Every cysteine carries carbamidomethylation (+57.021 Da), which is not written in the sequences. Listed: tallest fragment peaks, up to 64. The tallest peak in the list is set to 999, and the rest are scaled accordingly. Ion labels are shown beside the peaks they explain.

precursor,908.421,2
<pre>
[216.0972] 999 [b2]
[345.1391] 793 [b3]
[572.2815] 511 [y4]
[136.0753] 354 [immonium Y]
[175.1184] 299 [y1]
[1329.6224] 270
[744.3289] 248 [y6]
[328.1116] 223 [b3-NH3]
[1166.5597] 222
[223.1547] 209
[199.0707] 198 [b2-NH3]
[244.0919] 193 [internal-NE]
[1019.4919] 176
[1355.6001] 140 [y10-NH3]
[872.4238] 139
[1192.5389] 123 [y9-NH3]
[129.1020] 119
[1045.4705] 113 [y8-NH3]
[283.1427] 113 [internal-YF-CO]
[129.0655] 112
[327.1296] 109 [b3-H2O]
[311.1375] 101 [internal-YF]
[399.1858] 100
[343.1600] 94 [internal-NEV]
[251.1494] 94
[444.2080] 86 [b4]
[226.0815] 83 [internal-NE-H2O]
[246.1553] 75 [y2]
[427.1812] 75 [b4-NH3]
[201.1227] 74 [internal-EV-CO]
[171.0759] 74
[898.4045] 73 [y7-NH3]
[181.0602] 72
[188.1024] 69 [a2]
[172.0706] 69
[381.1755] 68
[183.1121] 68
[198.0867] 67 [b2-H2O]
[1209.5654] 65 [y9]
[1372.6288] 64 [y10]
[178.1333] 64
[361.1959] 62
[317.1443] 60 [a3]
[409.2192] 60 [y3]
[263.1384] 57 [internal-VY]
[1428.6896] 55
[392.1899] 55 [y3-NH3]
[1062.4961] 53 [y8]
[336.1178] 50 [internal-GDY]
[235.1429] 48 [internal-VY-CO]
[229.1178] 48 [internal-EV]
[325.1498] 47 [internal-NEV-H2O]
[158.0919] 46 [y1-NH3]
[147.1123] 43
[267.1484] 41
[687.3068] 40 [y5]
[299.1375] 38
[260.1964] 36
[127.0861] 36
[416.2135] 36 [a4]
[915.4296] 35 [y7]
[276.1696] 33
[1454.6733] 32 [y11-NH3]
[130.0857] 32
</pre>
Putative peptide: TNEVYFFK[+43.0058]GDYYAR, 0.85
Calculated mass: 1814.8264 Da
Intensity explained: 73%
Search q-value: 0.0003
Measured neutral mass: 1814.827 Da
Residues the ladder does not order: T1-N2

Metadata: The digest was prepared with trypsin. Fragmentation method: HCD.